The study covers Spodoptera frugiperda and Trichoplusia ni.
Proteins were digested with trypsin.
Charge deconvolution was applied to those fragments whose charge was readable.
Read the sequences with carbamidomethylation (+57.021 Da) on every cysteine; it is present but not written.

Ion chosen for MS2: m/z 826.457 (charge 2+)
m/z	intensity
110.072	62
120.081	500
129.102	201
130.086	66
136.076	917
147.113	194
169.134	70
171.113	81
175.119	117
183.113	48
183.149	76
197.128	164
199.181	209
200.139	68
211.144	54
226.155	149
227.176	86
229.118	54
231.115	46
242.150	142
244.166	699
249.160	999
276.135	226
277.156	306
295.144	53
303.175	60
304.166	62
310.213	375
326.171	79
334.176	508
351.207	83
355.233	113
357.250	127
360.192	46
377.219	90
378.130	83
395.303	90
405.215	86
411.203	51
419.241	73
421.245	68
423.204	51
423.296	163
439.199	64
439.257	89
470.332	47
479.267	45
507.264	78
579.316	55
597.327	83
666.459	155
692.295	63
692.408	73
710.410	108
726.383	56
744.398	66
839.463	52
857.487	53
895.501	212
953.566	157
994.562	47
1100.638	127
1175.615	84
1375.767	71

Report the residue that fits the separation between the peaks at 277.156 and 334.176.
Spacing 57.020 -> glycine (G), residue mass 57.021.

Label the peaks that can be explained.
120.081 is imm(F); 129.102 is y1-H2O; 130.086 is y1-NH3; 136.076 is imm(Y); 147.113 is y1; 169.134 is internal PV-CO; 171.113 is internal IG; 183.149 is internal IP-CO; 197.128 is internal PV; 199.181 is internal LI-CO; 211.144 is internal IP; 226.155 is y2-H2O; 227.176 is internal LI; 242.150 is internal IGA; 244.166 is y2; 249.160 is a2; 276.135 is internal GAF; 277.156 is b2; 295.144 is internal FF; 310.213 is internal PVL; 326.171 is internal EPV; 334.176 is b3; 357.250 is y3; 377.219 is a4; 405.215 is b4; 423.204 is internal GAFF; 423.296 is internal PVLI; 439.257 is internal EPVL; 470.332 is y4; 666.459 is y6; 953.566 is y9; 1100.638 is y10; 1375.767 is y13

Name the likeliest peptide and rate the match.
1. YIGAFFGTEPVLIPK, confident, 99%